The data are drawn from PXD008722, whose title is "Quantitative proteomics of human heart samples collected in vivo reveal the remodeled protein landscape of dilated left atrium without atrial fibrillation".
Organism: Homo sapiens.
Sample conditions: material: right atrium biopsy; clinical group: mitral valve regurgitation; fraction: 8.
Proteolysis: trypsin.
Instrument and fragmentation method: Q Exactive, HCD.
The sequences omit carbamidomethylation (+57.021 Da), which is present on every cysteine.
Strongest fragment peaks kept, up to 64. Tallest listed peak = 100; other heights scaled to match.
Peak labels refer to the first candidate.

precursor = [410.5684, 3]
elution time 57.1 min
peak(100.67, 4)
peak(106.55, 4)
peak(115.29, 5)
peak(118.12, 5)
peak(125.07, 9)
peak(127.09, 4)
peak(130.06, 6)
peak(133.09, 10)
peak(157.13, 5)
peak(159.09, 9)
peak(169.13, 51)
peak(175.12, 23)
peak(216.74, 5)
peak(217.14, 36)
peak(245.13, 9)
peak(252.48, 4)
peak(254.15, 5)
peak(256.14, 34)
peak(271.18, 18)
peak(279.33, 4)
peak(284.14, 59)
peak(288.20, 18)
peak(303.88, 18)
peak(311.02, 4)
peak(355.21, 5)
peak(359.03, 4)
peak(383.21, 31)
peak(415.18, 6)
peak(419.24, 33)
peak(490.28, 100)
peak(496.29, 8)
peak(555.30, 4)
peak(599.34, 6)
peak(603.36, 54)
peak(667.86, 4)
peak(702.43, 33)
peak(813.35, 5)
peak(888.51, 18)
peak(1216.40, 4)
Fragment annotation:
175.12  y1+
288.20  y2+
419.24  y3+
490.28  y4+
603.36  y5+
702.43  y6+
888.51  y7+
245.13  b2+
271.18  y2-NH3+
217.14  a2+
256.14  PW-CO internal
284.14  PW internal
383.21  PWV internal
415.18  MPW internal
496.29  PWVL internal
159.09  immonium W
Shortlist:
* LMPWVLAMIR - 99%
PTMs: none
Formula: C58H96N14O11S2
Theoretical neutral mass: 1228.6824 Da
Mass error: +0.8 ppm
Intensity explained: 74%
Bond coverage: 8 of 9
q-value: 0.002
Taxon: Homo sapiens
Precursor neutral mass: 1228.683 Da